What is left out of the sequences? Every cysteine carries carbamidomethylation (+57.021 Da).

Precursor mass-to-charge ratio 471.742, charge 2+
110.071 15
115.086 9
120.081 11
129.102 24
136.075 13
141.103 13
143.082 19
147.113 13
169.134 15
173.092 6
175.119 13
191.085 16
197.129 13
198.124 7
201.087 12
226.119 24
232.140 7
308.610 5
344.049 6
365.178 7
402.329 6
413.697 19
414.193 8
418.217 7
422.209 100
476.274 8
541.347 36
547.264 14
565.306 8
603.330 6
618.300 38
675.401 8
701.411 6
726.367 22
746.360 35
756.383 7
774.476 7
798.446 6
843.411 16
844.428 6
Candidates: {"VPQAEWGR": "99%"}
PTMs: none | Formula: C42H63N13O12 | Theoretical neutral mass: 941.4719 Da | Explained intensity: 54% | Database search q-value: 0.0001 | Source protein: Cytosolic endo-beta-N-acetylglucosaminidase (ENGASE, Q8NFI3) | Neutral mass: 941.469 Da | Residues the ladder does not order: none
Peak labels:
y7 2+: 422.21
y5: 618.30
y6: 746.36
PQ internal: 226.12
y7-NH3 2+: 413.70
y7: 843.41
a2: 169.13
y4: 547.26
y1: 175.12
b2: 197.13
AE internal: 201.09
PQ-CO internal: 198.12
y2: 232.14
y3: 418.22
AE-CO internal: 173.09

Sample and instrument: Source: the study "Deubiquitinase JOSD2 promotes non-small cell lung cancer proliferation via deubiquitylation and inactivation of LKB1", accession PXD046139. The origin of the sample is Homo sapiens. Conditions of this sample: material: cell lysate affinity pull-down. Protein digestion was performed with trypsin. Which instrument and fragmentation? Q Exactive Plus and HCD.